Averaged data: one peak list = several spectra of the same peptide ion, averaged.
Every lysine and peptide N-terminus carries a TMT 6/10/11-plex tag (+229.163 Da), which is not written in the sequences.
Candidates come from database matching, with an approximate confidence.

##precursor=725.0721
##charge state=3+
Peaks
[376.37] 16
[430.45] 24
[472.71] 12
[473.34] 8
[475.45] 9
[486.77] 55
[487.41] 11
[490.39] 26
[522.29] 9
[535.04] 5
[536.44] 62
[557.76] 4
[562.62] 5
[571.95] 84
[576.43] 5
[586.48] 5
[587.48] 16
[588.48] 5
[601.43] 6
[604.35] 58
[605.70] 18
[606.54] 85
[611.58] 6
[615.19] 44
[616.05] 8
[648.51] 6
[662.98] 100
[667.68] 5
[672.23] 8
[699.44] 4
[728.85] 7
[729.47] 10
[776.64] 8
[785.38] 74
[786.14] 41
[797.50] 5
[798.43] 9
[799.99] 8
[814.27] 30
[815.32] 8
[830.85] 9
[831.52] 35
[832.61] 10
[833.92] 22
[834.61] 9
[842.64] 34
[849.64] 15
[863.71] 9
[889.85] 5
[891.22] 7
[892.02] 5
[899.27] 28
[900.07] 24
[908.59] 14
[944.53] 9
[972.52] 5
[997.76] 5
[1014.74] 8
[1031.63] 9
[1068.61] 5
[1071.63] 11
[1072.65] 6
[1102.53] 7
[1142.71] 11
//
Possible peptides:
- FTHEDLVASLNLNNK (confidence 99%)
Elemental formula: C91[13C]8H159N23[15N]2O29
Calculated mass: 2172.1945 Da
Matched intensity: 69%
Stretches of unproven order: T2-D5
Marked peaks: 662.98 is b10-18^2; 606.54 is b9-18^2; 571.95 is b8^2; 785.38 is b12^2; 536.44 is b7^2; 604.35 is y3; 486.77 is b6^2; 615.19 is b9^2; 831.52 is y5; 842.64 is b13^2; 899.27 is y14^2; 490.39 is y2; 430.45 is b5^2; 376.37 is y1; 587.48 is a3 or y3-17; 1071.63 is b7; 1142.71 is b8; 832.61 is y5 iso1; 1031.63 is y7; 944.53 is y6 or a6; 672.23 is b10^2; 728.85 is b11^2; 601.43 is y9^2; 1072.65 is b7 iso1; 972.52 is b6; 586.48 is y3-18; 699.44 is y4-18

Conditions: Origin (species): Zea mays. Precursors were fragmented using CID. Fragment tolerance: 0.5 m/z.